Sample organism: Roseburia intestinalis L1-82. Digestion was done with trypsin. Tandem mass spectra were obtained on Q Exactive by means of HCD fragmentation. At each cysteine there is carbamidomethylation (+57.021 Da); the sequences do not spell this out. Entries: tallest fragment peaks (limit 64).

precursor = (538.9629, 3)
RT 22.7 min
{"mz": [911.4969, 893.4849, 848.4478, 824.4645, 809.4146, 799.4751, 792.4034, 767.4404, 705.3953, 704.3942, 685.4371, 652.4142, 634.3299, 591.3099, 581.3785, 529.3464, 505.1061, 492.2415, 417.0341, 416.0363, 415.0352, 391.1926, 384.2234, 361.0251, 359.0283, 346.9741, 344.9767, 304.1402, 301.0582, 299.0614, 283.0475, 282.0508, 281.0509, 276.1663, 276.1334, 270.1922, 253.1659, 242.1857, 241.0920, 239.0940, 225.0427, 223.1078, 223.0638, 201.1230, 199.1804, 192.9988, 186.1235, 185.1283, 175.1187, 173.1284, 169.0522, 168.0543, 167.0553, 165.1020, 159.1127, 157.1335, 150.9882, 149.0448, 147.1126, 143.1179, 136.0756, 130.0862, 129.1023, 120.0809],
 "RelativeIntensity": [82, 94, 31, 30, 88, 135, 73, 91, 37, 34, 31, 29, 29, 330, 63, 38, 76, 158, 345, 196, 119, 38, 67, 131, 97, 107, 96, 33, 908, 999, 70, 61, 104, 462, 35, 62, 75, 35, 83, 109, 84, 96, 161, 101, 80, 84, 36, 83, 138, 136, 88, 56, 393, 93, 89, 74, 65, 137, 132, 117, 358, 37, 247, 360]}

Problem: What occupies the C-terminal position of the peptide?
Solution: R (arginine).

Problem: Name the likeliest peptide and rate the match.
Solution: IRPTLAN(+0.98)GSIVTDTR (0.99)

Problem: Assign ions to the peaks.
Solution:
175.1187,y1
253.1659,b2-NH3
270.1922,b2
276.1663,y2
384.2234,b7^2
391.1926,y3
492.2415,y4
581.3785,b5
591.3099,y5
652.4142,b6
704.3942,y6
767.4404,b7
824.4645,b8
848.4478,y8
893.4849,b9-H2O
911.4969,b9

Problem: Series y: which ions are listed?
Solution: y1, y2, y3, y4, y5, y6 and y8.

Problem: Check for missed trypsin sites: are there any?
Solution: Missed cleavages: none.